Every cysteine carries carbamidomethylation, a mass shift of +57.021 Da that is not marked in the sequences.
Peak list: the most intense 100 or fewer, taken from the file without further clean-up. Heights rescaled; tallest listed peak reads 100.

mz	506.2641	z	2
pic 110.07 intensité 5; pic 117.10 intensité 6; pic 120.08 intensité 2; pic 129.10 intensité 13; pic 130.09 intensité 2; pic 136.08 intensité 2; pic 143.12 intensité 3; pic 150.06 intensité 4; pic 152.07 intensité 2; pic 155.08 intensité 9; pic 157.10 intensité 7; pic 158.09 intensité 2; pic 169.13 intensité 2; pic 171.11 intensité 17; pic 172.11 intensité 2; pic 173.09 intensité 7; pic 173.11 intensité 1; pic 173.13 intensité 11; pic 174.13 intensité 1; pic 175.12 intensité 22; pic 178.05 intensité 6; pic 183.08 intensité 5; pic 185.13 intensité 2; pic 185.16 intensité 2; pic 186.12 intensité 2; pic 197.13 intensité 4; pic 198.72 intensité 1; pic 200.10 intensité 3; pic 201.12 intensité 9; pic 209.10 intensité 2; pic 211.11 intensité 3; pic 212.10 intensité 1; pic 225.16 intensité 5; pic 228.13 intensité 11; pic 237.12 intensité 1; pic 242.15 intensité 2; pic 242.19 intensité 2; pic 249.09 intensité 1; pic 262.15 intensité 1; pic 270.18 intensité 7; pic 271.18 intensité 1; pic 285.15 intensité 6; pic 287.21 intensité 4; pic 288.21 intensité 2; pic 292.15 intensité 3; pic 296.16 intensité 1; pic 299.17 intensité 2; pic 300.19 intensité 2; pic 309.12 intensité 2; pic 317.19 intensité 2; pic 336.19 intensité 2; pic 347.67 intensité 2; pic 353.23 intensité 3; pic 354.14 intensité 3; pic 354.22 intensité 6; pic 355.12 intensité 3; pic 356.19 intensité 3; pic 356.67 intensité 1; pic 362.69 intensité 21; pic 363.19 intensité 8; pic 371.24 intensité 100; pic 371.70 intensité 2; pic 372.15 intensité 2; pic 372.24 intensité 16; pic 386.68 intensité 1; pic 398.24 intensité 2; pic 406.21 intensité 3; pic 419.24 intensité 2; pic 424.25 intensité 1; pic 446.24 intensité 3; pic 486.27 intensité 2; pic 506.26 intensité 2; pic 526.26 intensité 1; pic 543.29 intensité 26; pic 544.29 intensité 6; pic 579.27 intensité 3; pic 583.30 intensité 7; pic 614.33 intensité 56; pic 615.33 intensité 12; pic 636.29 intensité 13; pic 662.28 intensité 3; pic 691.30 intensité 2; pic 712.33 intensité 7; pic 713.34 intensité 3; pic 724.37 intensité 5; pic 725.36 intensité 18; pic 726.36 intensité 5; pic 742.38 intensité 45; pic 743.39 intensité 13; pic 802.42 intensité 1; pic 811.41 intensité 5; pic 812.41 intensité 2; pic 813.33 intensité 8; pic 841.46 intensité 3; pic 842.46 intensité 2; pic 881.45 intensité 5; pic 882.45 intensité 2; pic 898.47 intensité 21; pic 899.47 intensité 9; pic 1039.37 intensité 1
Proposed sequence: SLVEHEAAR
Probability correct: 0.80
Ions assigned:
immonium H: 110.07
y1-NH3: 158.09
a2: 173.13
a2 isotope: 174.13
y1: 175.12
b2: 201.12
y5^2: 292.15
b3: 300.19
y3: 317.19
y6-H2O^2: 347.67
y6^2: 356.67
y7^2: 406.21
y4: 446.24
precursor^2: 506.26
y5: 583.30
y6: 712.33
y7: 811.41
y7 isotope: 812.41

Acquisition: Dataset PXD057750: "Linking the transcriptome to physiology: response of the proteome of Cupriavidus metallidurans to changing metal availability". Organism: Cupriavidus metallidurans CH34. Sample details: medium: Tris-buffered mineral salt medium with sodium gluconate. Proteolytic enzyme: trypsin. Fragmentation: HCD; instrument: Orbitrap Exploris 480.